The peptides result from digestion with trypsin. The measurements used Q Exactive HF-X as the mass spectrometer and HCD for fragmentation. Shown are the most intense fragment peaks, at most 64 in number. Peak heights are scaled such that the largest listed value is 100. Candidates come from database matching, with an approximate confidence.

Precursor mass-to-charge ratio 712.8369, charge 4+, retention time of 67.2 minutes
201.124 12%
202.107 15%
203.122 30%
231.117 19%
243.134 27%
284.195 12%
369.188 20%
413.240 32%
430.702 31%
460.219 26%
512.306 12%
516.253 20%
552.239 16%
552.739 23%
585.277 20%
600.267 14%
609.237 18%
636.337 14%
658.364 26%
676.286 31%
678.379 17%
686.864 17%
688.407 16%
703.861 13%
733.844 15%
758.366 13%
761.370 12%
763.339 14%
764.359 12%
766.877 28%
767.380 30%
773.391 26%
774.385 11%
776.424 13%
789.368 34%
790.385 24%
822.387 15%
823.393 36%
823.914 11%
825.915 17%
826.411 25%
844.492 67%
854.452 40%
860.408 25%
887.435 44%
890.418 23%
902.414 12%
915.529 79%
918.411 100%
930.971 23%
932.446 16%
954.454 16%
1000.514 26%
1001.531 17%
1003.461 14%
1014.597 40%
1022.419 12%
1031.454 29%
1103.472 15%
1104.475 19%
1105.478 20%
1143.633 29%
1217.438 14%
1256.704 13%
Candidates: {"MVFTSSADGGSYIC[Carbamidomethyl]TGTLLNN[Deamidated]GNSPKR": "90%"}
Formula: C119H190N34O43S2
Error: +0.6 ppm
Share of listed intensity explained: 19%
Order taken from the database: M1-V2, F3-I13, G16-L18, G22-R27
Peak labels:
ion	m/z
a2	203.122
b2	231.117
y12^2+	636.337
y6	658.364
y13^2+	686.864
y14-NH3^2+	758.366
y14^2+	766.877
y14^2+ isotope	767.380
y7	773.391
y8	887.435
y9	1000.514
b11-H2O	1022.419